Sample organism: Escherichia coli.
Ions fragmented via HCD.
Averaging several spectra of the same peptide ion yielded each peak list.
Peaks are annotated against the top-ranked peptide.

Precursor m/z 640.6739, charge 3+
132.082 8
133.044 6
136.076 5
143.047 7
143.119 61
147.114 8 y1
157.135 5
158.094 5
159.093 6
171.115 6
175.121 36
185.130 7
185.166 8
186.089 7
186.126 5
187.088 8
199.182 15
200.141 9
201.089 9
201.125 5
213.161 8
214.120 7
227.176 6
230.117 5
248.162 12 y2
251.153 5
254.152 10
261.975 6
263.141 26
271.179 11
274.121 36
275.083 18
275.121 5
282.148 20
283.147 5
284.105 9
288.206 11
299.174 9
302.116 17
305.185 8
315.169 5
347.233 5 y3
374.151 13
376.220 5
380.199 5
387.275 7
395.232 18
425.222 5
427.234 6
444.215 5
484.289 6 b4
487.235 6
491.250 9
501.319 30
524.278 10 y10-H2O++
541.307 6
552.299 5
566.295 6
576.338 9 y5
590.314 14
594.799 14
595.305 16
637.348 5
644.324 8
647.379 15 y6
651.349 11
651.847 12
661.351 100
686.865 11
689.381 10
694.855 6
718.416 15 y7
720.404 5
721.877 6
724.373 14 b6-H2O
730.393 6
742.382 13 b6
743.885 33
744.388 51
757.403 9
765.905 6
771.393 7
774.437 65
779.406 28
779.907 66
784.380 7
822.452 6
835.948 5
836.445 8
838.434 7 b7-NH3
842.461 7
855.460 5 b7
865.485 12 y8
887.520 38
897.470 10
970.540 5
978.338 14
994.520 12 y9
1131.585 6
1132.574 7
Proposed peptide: QLIES[Carbamidomethyl]NIAEFAATQVTK, 90%
Formula: C84H138N22O29 | Share of listed intensity explained: 11% | Protein match: Exu regulon transcriptional regulator (exuR, P0ACL2) | Position in protein: 102-118 | Order not fixed by the main ion series: Q1-E4, S5-N6, T13-Q14